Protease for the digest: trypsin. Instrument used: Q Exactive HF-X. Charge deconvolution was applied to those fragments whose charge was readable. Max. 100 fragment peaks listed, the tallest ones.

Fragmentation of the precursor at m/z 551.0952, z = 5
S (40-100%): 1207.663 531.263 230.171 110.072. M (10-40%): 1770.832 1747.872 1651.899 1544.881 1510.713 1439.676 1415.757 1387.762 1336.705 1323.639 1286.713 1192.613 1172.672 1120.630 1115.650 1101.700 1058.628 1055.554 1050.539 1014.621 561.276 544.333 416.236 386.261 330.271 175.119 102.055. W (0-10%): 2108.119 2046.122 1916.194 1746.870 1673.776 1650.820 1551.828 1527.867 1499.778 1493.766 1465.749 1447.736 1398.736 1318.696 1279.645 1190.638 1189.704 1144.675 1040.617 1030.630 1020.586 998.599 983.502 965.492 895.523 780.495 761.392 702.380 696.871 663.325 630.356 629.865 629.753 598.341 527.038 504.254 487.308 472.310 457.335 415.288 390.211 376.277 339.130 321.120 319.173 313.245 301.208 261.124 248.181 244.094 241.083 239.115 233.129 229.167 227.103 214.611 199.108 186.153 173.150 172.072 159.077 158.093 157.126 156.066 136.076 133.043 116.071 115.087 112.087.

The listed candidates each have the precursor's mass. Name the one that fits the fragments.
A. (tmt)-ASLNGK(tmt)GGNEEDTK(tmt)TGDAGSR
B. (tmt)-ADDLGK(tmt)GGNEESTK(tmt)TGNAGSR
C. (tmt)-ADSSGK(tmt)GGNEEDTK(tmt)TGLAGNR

Select B ((tmt)-ADDLGK(tmt)GGNEESTK(tmt)TGNAGSR). Matched b and y ions: 4 for A, 18 for B and 5 for C.

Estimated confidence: almost certain, 99%
Explained peaks: 102.055 [Imm-E]; 112.087 [Imm-R-17]; 158.093 [y1-17]; 175.119 [y1]; 230.171 [intact tag]; 301.208 [b1]; 319.173 [y3]; 390.211 [y4]; 416.236 [b2]; 472.310 [internal GK(tmt)G]; 504.254 [y5]; 531.263 [b3]; 561.276 [y6]; 1030.630 [a6]; 1040.617 [b6-18]; 1058.628 [b6]; 1115.650 [b7]; 1120.630 [y9]; 1144.675 [a8]; 1172.672 [b8]; 1190.638 [y10-17]; 1207.663 [y10]; 1286.713 [b9]; 1318.696 [y11-18]; 1336.705 [y11]; 1387.762 [a10]; 1398.736 [b10-17]; 1415.757 [b10]; 1447.736 [y12-18]; 1465.749 [y12]; 2108.119 [y17]